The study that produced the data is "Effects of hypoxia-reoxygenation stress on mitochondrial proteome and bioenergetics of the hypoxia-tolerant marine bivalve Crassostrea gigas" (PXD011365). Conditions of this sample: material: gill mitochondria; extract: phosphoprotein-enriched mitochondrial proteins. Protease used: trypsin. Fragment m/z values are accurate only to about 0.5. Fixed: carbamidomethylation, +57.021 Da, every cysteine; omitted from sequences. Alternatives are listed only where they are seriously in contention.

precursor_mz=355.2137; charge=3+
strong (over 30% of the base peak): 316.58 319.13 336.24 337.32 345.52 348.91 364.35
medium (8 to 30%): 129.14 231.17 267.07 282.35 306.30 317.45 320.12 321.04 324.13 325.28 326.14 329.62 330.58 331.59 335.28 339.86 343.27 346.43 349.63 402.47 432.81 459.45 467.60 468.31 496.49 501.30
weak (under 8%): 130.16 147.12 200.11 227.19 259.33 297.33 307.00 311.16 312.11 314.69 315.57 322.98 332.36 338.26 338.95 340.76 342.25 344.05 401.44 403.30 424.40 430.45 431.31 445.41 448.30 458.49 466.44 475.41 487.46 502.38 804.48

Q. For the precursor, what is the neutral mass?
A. Using (m/z − 1.00728) × 3, the mass is 1062.619 Da.

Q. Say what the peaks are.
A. y_1 (147.12), y_4 (402.47), y_5 (501.30), y_7++ (364.35), y_8++ (432.81), b_2 (200.11), b_5++ (282.35), b_8 (804.48), b_9++ (459.45), y_1-H2O (129.14), b_3-H2O (319.13), precursor-H2O+++ (349.63), y_4 13C (403.30), y_5 13C (502.38)

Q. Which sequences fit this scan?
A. {"AKHPEVAAIK": "very high, 99%"}

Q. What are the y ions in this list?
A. y1, y4, y5, y7 and y8.